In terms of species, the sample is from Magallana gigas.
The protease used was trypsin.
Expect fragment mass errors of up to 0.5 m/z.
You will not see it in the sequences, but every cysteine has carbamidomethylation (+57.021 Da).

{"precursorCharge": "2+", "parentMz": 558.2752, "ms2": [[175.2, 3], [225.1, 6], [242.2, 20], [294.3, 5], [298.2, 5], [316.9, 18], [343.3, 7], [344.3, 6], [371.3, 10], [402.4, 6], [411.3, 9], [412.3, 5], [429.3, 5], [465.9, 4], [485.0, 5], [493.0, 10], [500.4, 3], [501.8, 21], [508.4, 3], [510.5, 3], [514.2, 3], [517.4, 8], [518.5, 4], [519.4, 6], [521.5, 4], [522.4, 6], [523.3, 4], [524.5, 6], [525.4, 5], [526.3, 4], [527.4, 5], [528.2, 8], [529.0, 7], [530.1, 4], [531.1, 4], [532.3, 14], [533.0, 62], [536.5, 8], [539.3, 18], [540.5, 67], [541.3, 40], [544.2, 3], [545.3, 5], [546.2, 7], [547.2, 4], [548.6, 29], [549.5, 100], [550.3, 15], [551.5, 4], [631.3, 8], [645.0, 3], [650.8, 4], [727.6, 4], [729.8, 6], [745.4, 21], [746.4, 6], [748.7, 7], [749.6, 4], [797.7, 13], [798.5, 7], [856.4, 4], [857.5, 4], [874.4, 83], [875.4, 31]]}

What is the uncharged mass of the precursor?
The calculation (m/z − 1.00728) × 2 returns 1114.536 Da.

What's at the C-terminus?
R, that is, arginine.

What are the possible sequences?
LQENNDNLR [0.99]

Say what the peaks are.
y1 175.2, b2-NH3 225.1, b2 242.2, a3 343.3, b3 371.3, y3 402.4, y8-H2O^2 493.0, y8^2 501.8, y4 517.4, precursor-H2O^2 549.5, y5 631.3, y6 745.4, y6 iso1 746.4, y7-H2O 856.4, y7 874.4, y7 iso1 875.4

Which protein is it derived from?
Tropomodulin (A0A8W8NUX9), residues 382 to 390; the same sequence is also encoded elsewhere (other genes: 9).

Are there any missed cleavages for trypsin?
None were missed.

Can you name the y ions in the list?
y1, y3, y4, y5, y6, y7 and y8.

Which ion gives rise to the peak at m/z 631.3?
You are looking at y5 at m/z 631.3, which corresponds to the last 5 residues (NDNLR), charge 1+.